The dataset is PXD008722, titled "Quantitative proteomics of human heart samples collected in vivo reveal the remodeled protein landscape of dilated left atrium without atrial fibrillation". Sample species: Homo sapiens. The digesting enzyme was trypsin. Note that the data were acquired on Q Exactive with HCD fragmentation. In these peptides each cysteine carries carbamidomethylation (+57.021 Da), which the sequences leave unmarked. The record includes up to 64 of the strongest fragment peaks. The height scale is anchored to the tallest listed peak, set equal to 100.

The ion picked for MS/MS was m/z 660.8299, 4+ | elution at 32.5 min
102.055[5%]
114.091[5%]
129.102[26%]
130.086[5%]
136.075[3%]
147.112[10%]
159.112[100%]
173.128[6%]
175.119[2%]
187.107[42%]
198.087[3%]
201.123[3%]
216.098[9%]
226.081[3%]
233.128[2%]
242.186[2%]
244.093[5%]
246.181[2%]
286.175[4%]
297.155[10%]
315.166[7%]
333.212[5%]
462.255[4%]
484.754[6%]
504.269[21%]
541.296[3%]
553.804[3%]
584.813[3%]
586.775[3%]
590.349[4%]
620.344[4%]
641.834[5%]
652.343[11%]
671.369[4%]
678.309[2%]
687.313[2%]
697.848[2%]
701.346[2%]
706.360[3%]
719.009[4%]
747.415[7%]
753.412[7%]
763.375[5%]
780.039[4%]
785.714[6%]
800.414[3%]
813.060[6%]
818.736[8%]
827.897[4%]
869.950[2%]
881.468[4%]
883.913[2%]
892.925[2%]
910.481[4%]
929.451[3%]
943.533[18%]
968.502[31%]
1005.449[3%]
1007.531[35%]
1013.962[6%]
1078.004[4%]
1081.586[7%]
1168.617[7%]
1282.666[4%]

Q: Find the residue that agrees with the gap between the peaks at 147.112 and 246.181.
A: Peak-to-peak difference 99.069; matches valine (V), residue mass 99.068.

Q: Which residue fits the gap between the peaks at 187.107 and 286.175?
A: The gap equals 99.068 and corresponds to valine (V), which has a residue mass of 99.068.

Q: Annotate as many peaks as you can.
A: 147.112: y1+, 246.181: y2+, 333.212: y3+, 462.255: y4+, 590.349: y5+, 753.412: y6+, 881.468: y7+, 968.502: y8+, 484.754: y8++, 1081.586: y9+, 541.296: y9++, 1168.617: y10+, 584.813: y10++, 1282.666: y11+, 641.834: y11++, 706.360: y12++, 763.375: y13++, 827.897: y14++, 1013.962: y17++, 1078.004: y18++, 719.009: y18+++, 785.714: y20+++, 818.736: y21+++, 187.107: b2+, 286.175: b3+, 129.102: y1-H2O+, 130.086: y1-NH3+, 697.848: y12-NH3++, 883.913: y15-NH3++, 1005.449: y17-NH3++, 159.112: a2+, 173.128: int SL-CO, 198.087: int SQ-H2O, 201.123: int SL, 216.098: int SQ, 226.081: int NE-H2O, 242.186: int LK, 244.093: int NE, 297.155: int NSI-H2O, 315.166: int NSI, 102.055: immonium E, 136.075: immonium Y

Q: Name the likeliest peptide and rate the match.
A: SVVSLKNEEENENSISQYKESVK (prob. 0.99)

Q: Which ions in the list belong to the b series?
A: b2 and b3.

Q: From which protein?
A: Small ribosomal subunit protein mS35 (MRPS35, P82673), residues 295 to 317.

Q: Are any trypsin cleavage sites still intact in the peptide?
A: 2 missed: after K6 and K19.

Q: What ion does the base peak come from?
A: You are looking at a2+ at m/z 159.112, which corresponds to the first 2 residues (SV), charge 1+, minus CO.